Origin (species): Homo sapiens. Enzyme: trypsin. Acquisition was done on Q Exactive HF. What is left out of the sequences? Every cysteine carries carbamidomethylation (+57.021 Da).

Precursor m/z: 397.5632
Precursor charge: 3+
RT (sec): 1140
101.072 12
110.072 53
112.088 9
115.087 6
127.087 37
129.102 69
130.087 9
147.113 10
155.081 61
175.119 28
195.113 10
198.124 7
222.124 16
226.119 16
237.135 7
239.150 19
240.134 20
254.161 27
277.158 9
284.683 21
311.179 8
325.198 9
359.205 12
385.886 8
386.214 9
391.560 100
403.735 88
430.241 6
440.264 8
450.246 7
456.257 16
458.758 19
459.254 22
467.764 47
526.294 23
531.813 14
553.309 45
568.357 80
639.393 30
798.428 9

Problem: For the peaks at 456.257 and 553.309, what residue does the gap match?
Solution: The difference is 97.052, which corresponds to proline (P), residue mass 97.053.

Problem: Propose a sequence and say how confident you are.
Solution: QKQPRPPPSR
Match confidence: secure, 99%

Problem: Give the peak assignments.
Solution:
- a1, 101.072
- R-NH3 immonium, 112.088
- y1, 175.119
- internal PP, 195.113
- internal QP-CO, 198.124
- internal QP, 226.119
- b2-H2O, 239.150
- b2-NH3, 240.134
- internal PR, 254.161
- y5²⁺, 277.158
- b5-NH3²⁺, 311.179
- y3, 359.205
- prec-H2O³⁺, 391.560
- y7²⁺, 403.735
- y4, 456.257
- y8-H2O²⁺, 458.758
- y8-NH3²⁺, 459.254
- y8²⁺, 467.764
- y9²⁺, 531.813
- y5, 553.309

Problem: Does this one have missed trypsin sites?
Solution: Cleavage was missed after K2, for a total of 1.